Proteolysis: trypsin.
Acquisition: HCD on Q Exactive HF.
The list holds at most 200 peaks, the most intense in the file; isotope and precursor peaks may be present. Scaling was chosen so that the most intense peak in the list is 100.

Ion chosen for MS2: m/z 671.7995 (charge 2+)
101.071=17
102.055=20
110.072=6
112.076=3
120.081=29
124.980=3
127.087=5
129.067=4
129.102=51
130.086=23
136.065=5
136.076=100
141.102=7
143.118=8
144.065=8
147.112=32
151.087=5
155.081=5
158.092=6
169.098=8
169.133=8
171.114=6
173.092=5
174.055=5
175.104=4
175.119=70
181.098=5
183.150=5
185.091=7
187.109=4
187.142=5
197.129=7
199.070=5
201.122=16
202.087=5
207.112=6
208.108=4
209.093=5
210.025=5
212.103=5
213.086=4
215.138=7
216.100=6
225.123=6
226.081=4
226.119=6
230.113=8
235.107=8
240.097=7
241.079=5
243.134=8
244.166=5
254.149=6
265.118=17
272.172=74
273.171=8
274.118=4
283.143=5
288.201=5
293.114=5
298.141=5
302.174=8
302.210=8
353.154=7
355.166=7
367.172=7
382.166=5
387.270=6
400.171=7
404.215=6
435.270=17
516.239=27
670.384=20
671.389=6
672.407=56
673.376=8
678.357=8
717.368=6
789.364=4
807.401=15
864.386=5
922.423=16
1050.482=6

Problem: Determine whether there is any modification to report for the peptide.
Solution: None to report.

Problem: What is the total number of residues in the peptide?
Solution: Its length is 10 residues.

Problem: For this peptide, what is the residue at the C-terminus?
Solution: R, that is, arginine.

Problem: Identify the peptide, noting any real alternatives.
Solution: YEQDEQDFLR (0.99)

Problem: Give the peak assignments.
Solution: 175.119 y1; 288.201 y2; 435.270 y3; 678.357 y5; 807.401 y6; 922.423 y7; 1050.482 y8; 293.114 b2; 158.092 y1-NH3; 265.118 a2; 101.071 imm(Q); 102.055 imm(E); 120.081 imm(F); 136.076 imm(Y)